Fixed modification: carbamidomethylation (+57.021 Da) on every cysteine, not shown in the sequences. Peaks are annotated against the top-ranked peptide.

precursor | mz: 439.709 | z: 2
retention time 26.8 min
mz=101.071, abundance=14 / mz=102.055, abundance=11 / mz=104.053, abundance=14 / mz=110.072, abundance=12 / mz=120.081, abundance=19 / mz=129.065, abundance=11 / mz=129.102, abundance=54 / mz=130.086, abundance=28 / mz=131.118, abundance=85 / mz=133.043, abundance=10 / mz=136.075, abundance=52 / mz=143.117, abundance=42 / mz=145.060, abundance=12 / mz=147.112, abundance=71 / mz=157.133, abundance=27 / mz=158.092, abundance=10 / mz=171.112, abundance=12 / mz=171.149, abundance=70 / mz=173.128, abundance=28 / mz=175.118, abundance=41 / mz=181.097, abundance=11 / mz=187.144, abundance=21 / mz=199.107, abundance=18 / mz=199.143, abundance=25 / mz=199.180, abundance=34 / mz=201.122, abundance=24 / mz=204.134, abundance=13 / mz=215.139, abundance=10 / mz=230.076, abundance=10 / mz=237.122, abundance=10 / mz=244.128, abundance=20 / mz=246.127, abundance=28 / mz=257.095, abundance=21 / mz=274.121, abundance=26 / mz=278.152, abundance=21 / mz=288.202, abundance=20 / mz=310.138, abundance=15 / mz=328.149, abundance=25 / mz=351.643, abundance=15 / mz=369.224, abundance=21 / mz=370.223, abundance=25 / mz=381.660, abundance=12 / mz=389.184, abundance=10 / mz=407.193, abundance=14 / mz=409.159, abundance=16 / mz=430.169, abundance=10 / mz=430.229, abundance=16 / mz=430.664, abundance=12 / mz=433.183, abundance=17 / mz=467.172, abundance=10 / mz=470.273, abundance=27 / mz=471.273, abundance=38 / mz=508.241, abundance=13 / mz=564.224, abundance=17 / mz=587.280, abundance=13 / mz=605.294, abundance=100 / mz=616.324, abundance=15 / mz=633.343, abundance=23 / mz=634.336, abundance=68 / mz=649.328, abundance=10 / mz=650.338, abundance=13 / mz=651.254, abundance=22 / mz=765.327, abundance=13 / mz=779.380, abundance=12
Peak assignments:
mz,ion
147.11,y1 +K
278.15,y2 +M
407.19,y3 +E
508.24,y4 +T
605.29,y5 +P
765.33,y6 +C
274.12,b2 +LC
129.10,y1-H2O
130.09,y1-NH3
389.18,y3-H2O
587.28,y5-H2O
246.13,a2
310.14,int. PTE-H2O
328.15,int. PTE
102.06,E immonium
104.05,M immonium
133.04,C(cam) immonium
Interpretation: LCPTEMK
How sure: almost certain, 99%
Modifications: only the fixed ones | Share of listed intensity explained: 30% | Cleavages seen: 6 of 6 | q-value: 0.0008 | Observed mass: 877.403 Da

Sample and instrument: In terms of species, the sample is from Marchantia polymorpha. Recorded for this sample: run type: fraction series; material: thallus with rhizoids; pooled conditions: Tak-1, Tak-2, Mpfer-1, Mpmri-1; extract: strong cation exchange fractionation; fraction: SCX fraction 5. Enzyme used for proteolysis: trypsin. MS/MS on Q Exactive Plus, fragmentation by HCD.